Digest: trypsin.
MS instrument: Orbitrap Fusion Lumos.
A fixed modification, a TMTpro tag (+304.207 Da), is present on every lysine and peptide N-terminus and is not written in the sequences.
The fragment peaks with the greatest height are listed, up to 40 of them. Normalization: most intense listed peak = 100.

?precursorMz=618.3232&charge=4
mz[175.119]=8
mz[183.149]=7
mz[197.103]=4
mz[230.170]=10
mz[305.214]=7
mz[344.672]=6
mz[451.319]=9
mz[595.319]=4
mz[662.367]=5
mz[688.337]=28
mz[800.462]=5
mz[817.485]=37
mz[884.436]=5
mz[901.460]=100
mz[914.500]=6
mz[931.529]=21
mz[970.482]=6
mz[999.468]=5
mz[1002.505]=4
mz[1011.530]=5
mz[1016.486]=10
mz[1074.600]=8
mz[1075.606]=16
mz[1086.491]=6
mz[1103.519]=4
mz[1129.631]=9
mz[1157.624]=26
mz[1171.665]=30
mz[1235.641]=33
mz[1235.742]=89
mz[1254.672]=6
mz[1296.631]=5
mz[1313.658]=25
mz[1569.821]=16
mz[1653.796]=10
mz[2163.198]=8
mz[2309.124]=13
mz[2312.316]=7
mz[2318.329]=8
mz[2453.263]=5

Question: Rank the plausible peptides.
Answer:
1) QRLDNPEPISN(deam)GRPQSNSR (confidence 99%)

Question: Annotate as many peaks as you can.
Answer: 175.119 -> y1 | 305.214 -> intact tag | 344.672 -> y6^2+ | 688.337 -> y6 | 800.462 -> b4-NH3 | 817.485 -> b4 | 884.436 -> y8-NH3 | 901.460 -> y8 | 914.500 -> b5-NH3 | 931.529 -> b5 | 999.468 -> y9-NH3 | 1016.486 -> y9 | 1086.491 -> y10-NH3 | 1103.519 -> y10 | 1129.631 -> a7 | 1157.624 -> b7 | 1235.641 -> parent^2+ | 1254.672 -> b8 | 1296.631 -> y12-NH3 | 1313.658 -> y12 | 1569.821 -> b11 | 1653.796 -> y15

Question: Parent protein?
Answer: Presenilin-1 (Psen1, P49769), residues 42 to 60.

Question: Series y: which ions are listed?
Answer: y1, y6, y8, y9, y10, y12 and y15.